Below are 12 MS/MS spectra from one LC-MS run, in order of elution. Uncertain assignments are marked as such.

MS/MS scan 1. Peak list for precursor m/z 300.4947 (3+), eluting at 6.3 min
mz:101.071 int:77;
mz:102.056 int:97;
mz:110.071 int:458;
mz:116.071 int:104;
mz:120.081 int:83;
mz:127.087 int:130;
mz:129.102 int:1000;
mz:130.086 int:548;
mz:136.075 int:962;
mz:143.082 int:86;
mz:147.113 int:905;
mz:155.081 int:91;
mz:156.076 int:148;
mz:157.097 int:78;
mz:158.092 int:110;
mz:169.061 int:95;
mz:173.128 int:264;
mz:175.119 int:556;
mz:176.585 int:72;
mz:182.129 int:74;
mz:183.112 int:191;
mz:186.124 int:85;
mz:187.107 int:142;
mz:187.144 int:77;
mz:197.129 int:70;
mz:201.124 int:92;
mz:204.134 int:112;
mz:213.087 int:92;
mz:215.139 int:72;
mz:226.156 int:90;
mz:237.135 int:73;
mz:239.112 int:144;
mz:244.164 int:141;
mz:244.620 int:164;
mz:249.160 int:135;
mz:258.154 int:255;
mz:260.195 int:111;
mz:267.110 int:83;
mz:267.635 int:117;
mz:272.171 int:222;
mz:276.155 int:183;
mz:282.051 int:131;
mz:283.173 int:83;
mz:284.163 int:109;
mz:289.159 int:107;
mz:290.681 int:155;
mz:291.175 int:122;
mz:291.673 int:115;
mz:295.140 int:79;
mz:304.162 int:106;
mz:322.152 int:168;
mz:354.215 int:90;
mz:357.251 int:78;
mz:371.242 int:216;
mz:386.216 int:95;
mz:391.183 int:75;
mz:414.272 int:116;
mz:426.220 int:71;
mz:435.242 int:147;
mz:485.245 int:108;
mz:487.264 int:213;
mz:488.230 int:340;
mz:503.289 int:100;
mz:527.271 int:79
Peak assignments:
ion	m/z
H immonium	110.071
y(1)-NH3	158.092
y(1)	175.119
a(3)	244.164
y(3)	289.159
y(4)	426.220
y(5)	527.271
Peptide: ASLTTHGGR 0.55

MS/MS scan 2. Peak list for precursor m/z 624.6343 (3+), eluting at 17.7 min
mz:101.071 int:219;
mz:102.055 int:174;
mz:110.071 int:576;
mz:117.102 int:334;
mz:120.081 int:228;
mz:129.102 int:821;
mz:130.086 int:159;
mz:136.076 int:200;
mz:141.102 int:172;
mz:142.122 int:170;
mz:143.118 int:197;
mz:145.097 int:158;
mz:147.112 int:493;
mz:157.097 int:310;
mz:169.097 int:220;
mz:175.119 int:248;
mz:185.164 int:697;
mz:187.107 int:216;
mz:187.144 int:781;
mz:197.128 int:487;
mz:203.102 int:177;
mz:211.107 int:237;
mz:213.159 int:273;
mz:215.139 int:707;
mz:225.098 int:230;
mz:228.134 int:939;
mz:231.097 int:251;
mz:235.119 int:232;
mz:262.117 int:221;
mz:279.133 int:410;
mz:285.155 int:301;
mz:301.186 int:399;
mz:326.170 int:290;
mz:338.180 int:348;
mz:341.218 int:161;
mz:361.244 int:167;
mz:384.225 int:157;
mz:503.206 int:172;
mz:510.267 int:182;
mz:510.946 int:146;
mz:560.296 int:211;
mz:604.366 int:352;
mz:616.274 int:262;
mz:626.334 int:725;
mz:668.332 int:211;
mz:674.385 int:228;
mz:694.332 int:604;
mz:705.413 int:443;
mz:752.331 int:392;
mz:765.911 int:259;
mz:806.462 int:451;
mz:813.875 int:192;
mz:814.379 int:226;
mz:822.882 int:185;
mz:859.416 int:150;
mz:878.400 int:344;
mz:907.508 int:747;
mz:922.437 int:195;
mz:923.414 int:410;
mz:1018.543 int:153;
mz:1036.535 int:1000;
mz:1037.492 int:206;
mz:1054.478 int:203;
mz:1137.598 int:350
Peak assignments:
ion	m/z
Q immonium	101.071
E immonium	102.055
H immonium	110.071
F immonium	120.081
y(1)	175.119
b(2)-NH3	211.107
b(2)	228.134
y(4)	510.267
y(6)	668.332
y(12)(2+)	694.332
y(14)-H2O(2+)	813.875
y(14)-H2O(2+) 13C	814.379
y(14)(2+)	822.882
y(15)-NH3(2+)	878.400
y(9)	1054.478
Peptide: VQEQPHVEQESAFSTR 0.85
PTMs: none
Residues the ladder does not order: V1-Q2, E3-Q4, P5-V7, E8-E10, S11-A12, F13-T15

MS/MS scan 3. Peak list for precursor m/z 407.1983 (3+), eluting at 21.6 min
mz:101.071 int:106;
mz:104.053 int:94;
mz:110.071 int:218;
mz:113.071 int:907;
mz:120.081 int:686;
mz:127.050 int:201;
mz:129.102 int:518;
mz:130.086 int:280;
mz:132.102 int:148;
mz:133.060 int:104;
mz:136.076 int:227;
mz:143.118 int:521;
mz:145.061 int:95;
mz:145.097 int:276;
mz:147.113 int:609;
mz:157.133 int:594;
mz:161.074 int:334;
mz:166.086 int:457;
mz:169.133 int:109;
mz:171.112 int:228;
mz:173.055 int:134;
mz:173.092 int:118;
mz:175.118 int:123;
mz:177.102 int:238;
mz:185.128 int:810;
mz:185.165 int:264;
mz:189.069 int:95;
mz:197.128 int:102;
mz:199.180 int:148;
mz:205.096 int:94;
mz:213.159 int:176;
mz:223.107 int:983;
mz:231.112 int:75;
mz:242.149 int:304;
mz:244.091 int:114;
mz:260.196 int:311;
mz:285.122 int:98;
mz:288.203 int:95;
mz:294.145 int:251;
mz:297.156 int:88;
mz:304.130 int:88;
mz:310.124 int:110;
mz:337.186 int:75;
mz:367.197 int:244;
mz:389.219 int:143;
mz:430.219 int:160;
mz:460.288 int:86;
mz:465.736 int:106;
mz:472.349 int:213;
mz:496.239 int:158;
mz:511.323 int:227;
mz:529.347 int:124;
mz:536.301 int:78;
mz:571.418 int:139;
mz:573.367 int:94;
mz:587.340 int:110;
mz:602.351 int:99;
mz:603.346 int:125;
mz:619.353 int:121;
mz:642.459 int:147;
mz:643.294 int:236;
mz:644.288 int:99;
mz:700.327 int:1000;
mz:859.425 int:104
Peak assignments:
ion	m/z
M immonium	104.053
H immonium	110.071
F immonium	120.081
y(1)-H2O	129.102
y(1)-NH3	130.086
y(1)	147.113
a(2)	161.074
b(2)	189.069
y(2)	260.196
internal-MTA	304.130
y(5)(2+)	337.186
y(7)(2+)	430.219
y(8)(2+)	465.736
y(4)	536.301
y(7)	859.425
Peptide: GMTAGEHFELK 0.95
PTMs: none
Residues the ladder does not order: G1-M2, G5-E6, F8-E9

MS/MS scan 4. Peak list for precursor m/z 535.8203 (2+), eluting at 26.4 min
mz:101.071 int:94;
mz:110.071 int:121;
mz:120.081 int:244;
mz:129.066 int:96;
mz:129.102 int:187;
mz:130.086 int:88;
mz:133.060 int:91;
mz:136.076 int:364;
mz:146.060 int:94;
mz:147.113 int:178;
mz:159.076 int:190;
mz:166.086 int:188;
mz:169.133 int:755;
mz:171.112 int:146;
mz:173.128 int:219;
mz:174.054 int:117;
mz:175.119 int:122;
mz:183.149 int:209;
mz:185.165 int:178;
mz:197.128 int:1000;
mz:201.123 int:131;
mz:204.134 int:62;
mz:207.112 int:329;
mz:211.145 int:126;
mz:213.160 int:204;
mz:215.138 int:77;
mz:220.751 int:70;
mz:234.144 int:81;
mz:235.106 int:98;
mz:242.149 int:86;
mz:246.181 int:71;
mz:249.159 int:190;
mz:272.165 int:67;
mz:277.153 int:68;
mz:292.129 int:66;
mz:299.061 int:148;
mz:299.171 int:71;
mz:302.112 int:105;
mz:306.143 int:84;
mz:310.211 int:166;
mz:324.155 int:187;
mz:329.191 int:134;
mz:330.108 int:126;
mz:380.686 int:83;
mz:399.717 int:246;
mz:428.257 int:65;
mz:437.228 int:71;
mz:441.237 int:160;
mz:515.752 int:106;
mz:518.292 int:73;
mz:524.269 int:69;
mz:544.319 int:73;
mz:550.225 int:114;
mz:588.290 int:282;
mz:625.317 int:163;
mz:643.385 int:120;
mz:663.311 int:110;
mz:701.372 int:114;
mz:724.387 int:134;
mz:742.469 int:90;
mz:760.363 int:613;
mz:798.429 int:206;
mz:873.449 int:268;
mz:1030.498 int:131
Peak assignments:
ion	m/z
Q immonium	101.071
a(2)	173.128
y(1)	175.119
b(2)	201.123
b(4)	428.257
y(4)	544.319
y(5)	643.385
y(6)	742.469
Peptide: SLQVVQQLR 0.75

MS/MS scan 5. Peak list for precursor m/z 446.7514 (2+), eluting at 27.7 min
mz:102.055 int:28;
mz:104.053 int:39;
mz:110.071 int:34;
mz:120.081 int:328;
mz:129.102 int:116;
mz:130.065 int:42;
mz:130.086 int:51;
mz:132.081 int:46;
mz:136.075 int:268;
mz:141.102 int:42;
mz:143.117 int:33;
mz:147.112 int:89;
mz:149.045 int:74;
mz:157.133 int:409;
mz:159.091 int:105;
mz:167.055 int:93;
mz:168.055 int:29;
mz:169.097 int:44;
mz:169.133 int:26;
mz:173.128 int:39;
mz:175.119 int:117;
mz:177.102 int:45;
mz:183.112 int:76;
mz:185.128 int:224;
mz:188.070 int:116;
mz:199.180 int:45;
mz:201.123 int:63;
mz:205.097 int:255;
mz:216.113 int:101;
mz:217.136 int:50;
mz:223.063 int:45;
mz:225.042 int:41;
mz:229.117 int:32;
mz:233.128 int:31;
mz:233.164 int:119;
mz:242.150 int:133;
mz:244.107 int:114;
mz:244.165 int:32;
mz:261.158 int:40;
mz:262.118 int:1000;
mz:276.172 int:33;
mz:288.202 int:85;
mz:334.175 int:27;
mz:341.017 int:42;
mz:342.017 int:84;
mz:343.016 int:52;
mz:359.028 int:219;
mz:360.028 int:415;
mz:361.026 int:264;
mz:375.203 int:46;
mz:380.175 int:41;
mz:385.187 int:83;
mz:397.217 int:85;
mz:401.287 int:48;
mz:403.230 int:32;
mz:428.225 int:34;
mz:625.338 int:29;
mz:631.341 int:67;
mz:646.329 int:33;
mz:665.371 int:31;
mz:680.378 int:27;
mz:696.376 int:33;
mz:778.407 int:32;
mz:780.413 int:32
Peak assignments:
ion	m/z
F immonium	120.081
y(1)	175.119
a(2)	233.164
b(2)	261.158
y(2)	288.202
y(3)	403.230
y(5)	631.341
y(6)	778.407
Peptide: LFDIDLR at M+1 0.45; else LFDIANAK at M+1 0.15; else LFDDLLR at M+1 0.05

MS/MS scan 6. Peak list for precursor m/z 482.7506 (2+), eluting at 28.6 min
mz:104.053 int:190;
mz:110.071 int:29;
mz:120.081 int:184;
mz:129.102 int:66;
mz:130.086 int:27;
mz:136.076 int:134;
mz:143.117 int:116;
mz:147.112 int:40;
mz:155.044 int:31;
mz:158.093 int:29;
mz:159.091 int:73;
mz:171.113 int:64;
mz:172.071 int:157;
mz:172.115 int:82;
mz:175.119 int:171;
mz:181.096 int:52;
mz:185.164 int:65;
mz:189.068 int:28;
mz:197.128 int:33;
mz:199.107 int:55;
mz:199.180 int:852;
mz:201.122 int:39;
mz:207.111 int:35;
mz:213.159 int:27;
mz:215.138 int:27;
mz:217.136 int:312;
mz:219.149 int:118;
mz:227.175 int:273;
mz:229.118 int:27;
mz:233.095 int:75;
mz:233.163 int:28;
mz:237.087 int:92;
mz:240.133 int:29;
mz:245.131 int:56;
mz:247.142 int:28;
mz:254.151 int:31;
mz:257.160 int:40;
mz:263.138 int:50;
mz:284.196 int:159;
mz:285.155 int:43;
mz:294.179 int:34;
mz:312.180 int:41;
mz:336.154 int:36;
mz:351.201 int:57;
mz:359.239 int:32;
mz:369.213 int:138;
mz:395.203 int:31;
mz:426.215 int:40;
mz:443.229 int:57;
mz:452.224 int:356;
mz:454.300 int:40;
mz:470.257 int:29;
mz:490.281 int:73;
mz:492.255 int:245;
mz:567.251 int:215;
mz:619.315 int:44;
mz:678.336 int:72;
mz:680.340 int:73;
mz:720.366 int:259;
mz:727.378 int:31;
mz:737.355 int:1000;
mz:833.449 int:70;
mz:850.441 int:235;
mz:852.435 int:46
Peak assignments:
ion	m/z
M immonium	104.053
y(1)-NH3	158.093
y(1)	175.119
a(2)	217.136
b(2)	245.131
y(3)	359.239
y(4)	490.281
y(5)	619.315
y(6)	720.366
y(7)	833.449
Peptide: MLTEMALR 0.95
PTMs: none
Residues the ladder does not order: A6-L7

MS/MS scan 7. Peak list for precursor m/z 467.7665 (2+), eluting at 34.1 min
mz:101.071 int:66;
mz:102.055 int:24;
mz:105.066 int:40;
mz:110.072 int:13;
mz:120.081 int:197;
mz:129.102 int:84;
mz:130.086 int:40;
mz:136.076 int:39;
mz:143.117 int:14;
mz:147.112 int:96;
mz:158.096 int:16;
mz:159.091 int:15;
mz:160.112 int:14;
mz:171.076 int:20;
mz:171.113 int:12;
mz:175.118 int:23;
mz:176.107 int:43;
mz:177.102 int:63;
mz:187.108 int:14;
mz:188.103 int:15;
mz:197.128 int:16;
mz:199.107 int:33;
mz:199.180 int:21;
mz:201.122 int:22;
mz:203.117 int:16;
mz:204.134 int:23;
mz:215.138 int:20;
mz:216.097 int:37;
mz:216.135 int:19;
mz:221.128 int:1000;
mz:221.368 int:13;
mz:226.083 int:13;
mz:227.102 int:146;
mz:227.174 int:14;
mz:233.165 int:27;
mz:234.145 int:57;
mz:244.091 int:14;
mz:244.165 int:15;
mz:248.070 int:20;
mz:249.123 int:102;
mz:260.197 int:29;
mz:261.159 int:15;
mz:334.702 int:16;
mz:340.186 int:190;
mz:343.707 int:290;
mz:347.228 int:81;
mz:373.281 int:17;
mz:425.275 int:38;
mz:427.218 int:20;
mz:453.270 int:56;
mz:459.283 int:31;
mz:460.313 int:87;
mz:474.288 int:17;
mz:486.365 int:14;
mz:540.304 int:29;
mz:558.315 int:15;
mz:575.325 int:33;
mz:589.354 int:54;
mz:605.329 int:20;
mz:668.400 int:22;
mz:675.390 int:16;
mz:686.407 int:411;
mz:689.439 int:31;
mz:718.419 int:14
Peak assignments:
ion	m/z
E immonium	102.055
F immonium	120.081
y(1)-H2O	129.102
y(1)-NH3	130.086
y(1)	147.112
internal-PE-CO	199.107
internal-IL-CO	199.180
internal-LS	201.122
y(2)-H2O	216.135
a(2)	221.128
internal-PE	227.102
internal-IL	227.174
y(2)	234.145
b(2)	249.123
y(6)-H2O(2+)	334.702
internal-PEI	340.186
y(6)(2+)	343.707
y(3)	347.228
internal-PEIL	453.270
y(4)	460.313
internal-PEILS	540.304
y(5)	589.354
y(6)-H2O	668.400
y(6)	686.407
Peptide: TFPEILSK 0.99
PTMs: none
Residues the ladder does not order: T1-F2

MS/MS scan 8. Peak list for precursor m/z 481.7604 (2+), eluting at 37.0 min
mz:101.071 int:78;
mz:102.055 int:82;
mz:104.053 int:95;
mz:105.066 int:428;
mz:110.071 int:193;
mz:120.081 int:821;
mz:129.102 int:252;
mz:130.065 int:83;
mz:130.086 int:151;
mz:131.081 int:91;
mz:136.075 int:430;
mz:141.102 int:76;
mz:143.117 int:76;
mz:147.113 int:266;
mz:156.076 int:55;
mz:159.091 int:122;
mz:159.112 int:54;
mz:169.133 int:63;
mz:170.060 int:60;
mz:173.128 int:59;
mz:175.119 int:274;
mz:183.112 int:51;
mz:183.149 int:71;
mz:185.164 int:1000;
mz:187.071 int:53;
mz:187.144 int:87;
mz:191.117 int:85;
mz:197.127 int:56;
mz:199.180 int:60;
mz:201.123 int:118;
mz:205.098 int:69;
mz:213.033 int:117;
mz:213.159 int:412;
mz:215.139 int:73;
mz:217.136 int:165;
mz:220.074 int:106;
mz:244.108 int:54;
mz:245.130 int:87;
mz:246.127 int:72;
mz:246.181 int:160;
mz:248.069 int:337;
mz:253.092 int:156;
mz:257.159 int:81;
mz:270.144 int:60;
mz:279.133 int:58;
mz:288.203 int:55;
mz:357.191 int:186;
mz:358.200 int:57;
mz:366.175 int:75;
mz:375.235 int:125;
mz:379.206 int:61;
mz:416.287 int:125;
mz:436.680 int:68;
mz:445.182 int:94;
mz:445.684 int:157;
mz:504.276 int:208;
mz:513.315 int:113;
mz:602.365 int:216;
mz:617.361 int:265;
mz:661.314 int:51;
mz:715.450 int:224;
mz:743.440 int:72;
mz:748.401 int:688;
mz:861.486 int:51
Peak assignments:
ion	m/z
y(1)-H2O	129.102
y(1)-NH3	130.086
y(1)	147.113
W immonium	159.091
a(2)	220.074
y(2)	246.181
b(2)	248.069
y(4)	416.287
y(5)	602.365
y(6)	715.450
Peptide: SC[Carbamidomethyl]IWGIVK 0.99
PTMs: carbamidomethylation on C2
Residues the ladder does not order: S1-C2, G5-I6

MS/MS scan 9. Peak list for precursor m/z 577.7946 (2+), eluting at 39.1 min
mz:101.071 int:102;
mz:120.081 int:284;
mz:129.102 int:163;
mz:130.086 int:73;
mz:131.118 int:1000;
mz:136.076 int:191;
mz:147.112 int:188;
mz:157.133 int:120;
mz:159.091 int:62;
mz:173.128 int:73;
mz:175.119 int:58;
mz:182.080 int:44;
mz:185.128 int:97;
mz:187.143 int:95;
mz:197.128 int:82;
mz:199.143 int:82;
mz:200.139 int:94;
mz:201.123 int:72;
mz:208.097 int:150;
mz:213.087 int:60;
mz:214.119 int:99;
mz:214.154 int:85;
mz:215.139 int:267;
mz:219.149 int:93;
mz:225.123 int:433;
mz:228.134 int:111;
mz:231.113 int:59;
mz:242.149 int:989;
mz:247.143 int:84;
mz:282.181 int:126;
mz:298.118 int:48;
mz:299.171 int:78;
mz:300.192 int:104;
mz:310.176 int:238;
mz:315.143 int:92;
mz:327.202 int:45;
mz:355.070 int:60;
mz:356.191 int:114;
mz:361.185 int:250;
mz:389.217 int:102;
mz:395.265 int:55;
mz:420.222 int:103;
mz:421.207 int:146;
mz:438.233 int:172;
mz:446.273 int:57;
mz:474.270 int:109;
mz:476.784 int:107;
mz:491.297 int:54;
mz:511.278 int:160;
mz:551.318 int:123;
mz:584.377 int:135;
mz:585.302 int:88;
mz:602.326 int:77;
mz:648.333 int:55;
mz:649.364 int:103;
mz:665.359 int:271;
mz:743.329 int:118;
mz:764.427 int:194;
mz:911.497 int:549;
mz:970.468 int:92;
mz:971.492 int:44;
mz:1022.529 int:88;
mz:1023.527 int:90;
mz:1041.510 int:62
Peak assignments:
ion	m/z
Q immonium	101.071
F immonium	120.081
y(1)-H2O	129.102
y(1)-NH3	130.086
Y immonium	136.076
y(1)	147.112
b(3)	299.171
y(2)	310.176
b(4)	356.191
Peptide: IGQGGFGEVYK 0.80

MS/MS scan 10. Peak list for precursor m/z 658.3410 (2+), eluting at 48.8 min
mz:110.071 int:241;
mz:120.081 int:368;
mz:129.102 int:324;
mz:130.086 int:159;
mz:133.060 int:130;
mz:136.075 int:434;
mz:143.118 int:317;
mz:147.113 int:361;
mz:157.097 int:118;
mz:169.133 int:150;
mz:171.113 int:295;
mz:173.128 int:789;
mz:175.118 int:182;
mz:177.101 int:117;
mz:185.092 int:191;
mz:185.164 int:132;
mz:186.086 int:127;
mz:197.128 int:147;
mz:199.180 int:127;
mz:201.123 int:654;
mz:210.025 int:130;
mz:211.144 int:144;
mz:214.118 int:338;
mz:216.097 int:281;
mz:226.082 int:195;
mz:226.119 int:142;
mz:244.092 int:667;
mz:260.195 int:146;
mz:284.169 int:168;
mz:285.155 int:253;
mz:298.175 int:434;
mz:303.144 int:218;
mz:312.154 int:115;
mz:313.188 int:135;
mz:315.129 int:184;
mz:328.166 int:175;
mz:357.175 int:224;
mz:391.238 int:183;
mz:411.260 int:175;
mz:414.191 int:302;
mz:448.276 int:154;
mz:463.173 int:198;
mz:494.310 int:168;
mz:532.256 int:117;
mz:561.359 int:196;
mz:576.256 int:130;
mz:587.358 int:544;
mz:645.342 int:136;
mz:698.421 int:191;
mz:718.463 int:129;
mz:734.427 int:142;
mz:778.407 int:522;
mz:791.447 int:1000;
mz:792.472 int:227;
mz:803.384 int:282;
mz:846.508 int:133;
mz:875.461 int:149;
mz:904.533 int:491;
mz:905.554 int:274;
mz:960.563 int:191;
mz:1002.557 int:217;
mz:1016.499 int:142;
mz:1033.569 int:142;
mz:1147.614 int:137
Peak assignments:
ion	m/z
H immonium	110.071
F immonium	120.081
a(2)	173.128
b(2)	201.123
y(2)	303.144
y(3)	463.173
y(4)	576.256
y(6)	803.384
y(8)	1016.499
Peptide: SIVNVVQIC[Carbamidomethyl]HF 0.75

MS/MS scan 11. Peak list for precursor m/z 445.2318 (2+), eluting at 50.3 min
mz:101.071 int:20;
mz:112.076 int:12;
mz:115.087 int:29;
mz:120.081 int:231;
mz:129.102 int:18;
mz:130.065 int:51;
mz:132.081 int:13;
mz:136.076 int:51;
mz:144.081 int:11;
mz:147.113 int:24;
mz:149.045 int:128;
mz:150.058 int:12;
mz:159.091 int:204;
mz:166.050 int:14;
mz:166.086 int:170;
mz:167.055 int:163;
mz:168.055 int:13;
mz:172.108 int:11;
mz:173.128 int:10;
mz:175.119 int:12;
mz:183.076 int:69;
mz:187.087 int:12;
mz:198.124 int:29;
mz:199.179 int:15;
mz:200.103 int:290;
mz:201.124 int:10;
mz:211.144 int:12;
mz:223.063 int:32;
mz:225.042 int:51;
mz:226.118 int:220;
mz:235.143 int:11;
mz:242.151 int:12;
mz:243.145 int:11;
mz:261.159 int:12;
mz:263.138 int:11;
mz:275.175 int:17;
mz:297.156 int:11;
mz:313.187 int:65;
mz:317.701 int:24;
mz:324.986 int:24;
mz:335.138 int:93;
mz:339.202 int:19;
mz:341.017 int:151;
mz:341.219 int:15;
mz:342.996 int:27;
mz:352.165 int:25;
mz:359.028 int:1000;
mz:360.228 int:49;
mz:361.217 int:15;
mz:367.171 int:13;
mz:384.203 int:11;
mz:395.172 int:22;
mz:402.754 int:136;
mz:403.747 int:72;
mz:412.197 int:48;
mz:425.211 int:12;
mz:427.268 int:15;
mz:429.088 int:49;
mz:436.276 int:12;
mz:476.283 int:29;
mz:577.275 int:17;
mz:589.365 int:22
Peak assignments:
ion	m/z
Q immonium	101.071
F immonium	120.081
W immonium	159.091
y(1)	166.086
a(2)	172.108
b(2)-NH3	183.076
b(2)	200.103
b(3)	313.187
internal-QIP	339.202
y(2)	352.165
internal-PQW	412.197
y(4)	577.275
Peptide: AQIPQWF 0.85
PTMs: none
Residues the ladder does not order: A1-Q2, P4-Q5

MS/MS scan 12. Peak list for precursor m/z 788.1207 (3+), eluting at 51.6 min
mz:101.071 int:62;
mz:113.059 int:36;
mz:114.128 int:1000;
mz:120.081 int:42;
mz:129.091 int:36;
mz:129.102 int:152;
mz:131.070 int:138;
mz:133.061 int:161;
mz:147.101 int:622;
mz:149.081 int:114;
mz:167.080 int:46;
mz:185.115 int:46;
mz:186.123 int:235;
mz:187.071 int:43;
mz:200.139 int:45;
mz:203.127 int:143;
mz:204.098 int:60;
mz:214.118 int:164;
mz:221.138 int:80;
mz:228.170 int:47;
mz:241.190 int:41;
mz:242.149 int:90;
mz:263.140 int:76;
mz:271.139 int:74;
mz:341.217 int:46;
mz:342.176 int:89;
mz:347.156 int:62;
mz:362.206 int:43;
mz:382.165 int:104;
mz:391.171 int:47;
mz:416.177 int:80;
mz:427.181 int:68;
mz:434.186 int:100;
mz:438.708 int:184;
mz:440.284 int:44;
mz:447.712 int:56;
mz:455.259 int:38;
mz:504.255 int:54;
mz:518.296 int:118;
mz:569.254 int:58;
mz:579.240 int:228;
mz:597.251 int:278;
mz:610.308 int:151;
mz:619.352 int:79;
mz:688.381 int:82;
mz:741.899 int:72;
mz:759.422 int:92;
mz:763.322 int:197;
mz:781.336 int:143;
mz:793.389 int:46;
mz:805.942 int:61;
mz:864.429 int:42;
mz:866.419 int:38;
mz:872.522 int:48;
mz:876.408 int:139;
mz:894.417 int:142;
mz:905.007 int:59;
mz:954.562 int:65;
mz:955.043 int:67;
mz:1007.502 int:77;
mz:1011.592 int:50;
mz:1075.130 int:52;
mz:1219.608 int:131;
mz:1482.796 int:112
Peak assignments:
ion	m/z
Q immonium	101.071
a(2)	186.123
b(2)	214.118
b(3)	271.139
b(4)	342.176
b(5)	455.259
y(4)	518.296
y(14)(2+)	741.899
y(7)	759.422
y(15)(2+)	805.942
y(8)	872.522
y(17)(2+)	905.007
y(18)(2+)	954.562
y(21)(2+)	1075.130
y(14)	1482.796
Peptide: NVGALVVVKPGEQQALAGIITER 0.90
PTMs: none
Residues the ladder does not order: N1-V2, P10-A15, A17-I19, I20-R23

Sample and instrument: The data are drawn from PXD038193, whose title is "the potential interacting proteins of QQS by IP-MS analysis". The sample derives from Arabidopsis thaliana. The study looks for proteins that interact with QQS in Arabidopsis anthers at flower stages 12-15. Anthers from plants overexpressing tagged QQS (35S:QQS-Flag or 35S:QQS-GFP) and from wild type were immunoprecipitated with anti-FLAG or anti-GFP and analysed by MS. Wild type serves as the background control for each tag. Protease for the digest: trypsin. Instrument and fragmentation method: LTQ, HCD.